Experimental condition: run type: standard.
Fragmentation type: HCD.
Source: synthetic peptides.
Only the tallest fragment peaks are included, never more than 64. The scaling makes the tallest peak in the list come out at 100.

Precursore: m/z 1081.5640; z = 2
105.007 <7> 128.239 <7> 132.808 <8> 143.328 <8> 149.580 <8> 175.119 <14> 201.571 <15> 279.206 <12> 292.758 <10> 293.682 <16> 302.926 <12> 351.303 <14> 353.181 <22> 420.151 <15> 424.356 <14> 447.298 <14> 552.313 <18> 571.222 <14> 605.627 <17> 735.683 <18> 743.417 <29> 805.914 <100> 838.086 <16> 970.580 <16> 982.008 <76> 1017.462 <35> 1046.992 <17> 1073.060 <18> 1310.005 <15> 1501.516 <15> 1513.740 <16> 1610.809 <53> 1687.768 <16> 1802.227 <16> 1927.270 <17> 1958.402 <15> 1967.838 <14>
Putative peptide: AKPSPAPPSTTTAPDASGPQKR
ID confidence: low
Measured neutral mass: 2161.113 Da
Peaks accounted for: y1 +R at 175.119, y7 at 743.417, y15 at 1513.740, y16 +P at 1610.809, y16++ at 805.914, y20++ at 982.008, b6 at 552.313, precursor-NH3++ at 1073.060, PSPA internal at 353.181